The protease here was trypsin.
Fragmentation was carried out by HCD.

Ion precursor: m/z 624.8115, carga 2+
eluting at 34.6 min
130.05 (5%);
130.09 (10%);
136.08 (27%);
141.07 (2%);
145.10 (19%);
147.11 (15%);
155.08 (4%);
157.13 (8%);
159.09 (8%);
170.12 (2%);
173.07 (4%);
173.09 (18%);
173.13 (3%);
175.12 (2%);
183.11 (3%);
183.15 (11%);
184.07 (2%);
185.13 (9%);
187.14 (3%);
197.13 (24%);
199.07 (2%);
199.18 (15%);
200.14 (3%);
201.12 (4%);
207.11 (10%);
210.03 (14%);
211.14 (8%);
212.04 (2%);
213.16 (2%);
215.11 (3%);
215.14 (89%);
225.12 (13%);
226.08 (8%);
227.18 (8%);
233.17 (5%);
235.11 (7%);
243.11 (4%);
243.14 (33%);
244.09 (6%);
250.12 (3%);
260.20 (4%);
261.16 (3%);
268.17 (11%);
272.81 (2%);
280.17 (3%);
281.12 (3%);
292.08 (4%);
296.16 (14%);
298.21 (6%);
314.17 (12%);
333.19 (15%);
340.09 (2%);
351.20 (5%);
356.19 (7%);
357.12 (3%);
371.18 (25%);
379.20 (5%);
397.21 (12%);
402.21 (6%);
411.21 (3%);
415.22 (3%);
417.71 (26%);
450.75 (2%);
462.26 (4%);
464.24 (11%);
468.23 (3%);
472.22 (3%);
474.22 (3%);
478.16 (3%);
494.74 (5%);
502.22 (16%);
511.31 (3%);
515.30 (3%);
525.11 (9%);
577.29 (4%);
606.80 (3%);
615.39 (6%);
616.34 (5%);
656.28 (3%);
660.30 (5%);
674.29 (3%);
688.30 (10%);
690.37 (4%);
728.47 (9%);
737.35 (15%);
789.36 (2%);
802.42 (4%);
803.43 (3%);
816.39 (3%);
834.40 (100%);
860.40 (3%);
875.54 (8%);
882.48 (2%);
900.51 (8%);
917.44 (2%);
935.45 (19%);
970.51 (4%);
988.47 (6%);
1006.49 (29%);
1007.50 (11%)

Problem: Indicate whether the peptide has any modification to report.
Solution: Yes. To be listed: carbamidomethylation on C7.

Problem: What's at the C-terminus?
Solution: Lysine, K.

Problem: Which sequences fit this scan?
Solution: ELATPLC(cam)MWK
Confidence: almost certain

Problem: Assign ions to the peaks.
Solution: 147.11: y1, 333.19: y2, 464.24: y3, 737.35: y5, 834.40: y6, 417.71: y6²⁺, 935.45: y7, 468.23: y7²⁺, 1006.49: y8, 243.14: b2, 314.17: b3, 415.22: b4, 130.09: y1-NH3, 917.44: y7-H2O, 988.47: y8-H2O, 494.74: y8-H2O²⁺, 225.12: b2-H2O, 296.16: b3-H2O, 397.21: b4-H2O, 215.14: a2, 145.10: internal AT-CO, 155.08: internal AT-H2O, 157.13: internal LA-CO, 173.09: internal AT, 183.15: internal PL-CO, 185.13: internal LA, 211.14: internal PL, 292.08: internal C(cam)M, 371.18: internal PLC(cam), 472.22: internal TPLC(cam), 478.16: internal C(cam)MW, 502.22: internal PLC(cam)M, 688.30: internal PLC(cam)MW, 159.09: W immonium

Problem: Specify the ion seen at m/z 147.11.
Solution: m/z 147.11 is y1: the last residue (K), charge 1+.